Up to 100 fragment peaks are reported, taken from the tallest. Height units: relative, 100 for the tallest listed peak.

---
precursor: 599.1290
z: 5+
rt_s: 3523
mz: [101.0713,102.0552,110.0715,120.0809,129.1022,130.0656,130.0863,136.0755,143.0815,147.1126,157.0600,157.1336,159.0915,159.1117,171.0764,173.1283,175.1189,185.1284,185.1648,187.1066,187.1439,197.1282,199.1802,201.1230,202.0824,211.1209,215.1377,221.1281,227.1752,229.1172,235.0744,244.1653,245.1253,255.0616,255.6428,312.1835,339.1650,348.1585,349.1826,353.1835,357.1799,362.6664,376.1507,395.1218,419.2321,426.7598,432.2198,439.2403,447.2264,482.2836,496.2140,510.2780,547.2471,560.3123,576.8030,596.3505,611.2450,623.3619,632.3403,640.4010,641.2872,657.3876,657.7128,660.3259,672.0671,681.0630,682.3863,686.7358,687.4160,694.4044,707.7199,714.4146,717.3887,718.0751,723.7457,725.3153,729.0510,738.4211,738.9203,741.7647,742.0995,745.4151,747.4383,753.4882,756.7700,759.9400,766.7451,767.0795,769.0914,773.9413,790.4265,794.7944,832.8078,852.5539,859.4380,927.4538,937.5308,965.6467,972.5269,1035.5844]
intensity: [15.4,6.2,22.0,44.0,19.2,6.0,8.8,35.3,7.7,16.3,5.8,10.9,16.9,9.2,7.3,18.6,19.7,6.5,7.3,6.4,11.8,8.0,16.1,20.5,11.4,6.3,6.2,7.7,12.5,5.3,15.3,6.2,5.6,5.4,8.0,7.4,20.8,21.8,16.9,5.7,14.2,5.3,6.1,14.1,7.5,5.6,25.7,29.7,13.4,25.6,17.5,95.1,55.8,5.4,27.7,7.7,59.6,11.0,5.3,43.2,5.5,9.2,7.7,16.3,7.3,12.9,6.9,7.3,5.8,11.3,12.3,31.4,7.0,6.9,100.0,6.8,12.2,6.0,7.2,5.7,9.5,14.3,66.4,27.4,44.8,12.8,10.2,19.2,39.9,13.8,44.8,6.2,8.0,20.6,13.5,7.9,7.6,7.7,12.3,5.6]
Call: RAPNAIALLDRPVVTRPEAQVIDM[Oxidation]SSR (confident, 99%)
Modified residues: oxidation on M24; Formula: C127H219N41O40S; Calculated monoisotopic mass: 2990.6084 Da; Error: +0.1 ppm; Share of listed intensity explained: 43%; Bond coverage: 15 of 26; Protein: Cytokine-like nuclear factor N-PAC (Ndf, Q8T079); Protein positions: 276-302; Organism: Drosophila melanogaster
Peak identities:
  723.7457 b20+++
  510.2780 b5+
  611.2450 y5+
  547.2471 y5-CH4SO+
  790.4265 y21+++
  756.7700 b21+++
  439.2403 b4+
  432.2198 y4-CH4SO+
  482.2836 a5+
  175.1189 y1+
  767.0795 y20+++ isotope
  496.2140 y4+
  349.1826 y3+
  660.3259 y6-CH4SO+
  101.0713 Imm-Q
  681.0630 b19+++
  729.0510 y19+++
  694.4044 b7+
  623.3619 b6+
  766.7451 y20+++
  657.3876 b18+++
  832.8078 b23+++
  255.6428 b5++
  596.3505 b11++
  312.1835 b6++
  211.1209 b2-NH3+
  102.0552 Imm-E
  376.1507 internal-IDM[Oxidation]
  245.1253 y2-NH3+
  1035.5844 b10+
  362.6664 y6++

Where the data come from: The sample was prepared from Drosophila melanogaster. The digestion used trypsin. Spectra were recorded on Q Exactive using HCD fragmentation.